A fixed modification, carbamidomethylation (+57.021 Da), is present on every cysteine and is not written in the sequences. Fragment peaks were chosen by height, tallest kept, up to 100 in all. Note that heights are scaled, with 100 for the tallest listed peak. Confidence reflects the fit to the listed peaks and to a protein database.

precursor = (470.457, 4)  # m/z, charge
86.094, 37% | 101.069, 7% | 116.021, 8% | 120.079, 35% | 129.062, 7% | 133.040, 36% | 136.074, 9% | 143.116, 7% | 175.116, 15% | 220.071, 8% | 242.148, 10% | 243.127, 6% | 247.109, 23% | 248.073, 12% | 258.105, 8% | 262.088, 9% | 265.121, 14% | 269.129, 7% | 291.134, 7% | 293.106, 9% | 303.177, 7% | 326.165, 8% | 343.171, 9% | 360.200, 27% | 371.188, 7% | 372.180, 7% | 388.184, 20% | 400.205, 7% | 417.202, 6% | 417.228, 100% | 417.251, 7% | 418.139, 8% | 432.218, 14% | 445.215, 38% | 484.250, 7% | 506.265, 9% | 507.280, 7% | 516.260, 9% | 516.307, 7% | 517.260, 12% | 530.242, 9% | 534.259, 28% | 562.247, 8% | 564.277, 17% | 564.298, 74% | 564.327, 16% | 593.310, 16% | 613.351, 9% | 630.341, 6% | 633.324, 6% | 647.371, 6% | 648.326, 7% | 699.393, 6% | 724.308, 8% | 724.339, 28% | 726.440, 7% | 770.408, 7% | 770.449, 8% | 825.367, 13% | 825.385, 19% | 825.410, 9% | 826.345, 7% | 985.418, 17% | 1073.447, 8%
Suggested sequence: EYLGAICSCTCFGGQR (high)
PTMs: only the fixed ones; Chemical formula: C77H119N23O26S3; Monoisotopic mass: 1877.7859 Da; Backbone bonds with an ion: 8 of 15; Taxon: Homo sapiens; Order taken from the database: E1-A5, I6-C9
Peak annotations: 86.09 imm(L/I), 120.08 imm(F), 136.07 imm(Y), 175.12 y1, 262.09 int CT, 265.12 a2, 303.18 y2, 343.17 y3-NH3, 360.20 y3, 388.18 b3-H2O, 417.23 y4, 445.22 b4-H2O, 506.27 a5, 534.26 b5, 564.30 y5, 724.31 y6, 825.37 y7

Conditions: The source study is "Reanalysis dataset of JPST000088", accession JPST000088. The sample was prepared from Homo sapiens. Protease for the digest: trypsin. Instrument for these spectra: TripleTOF 5600.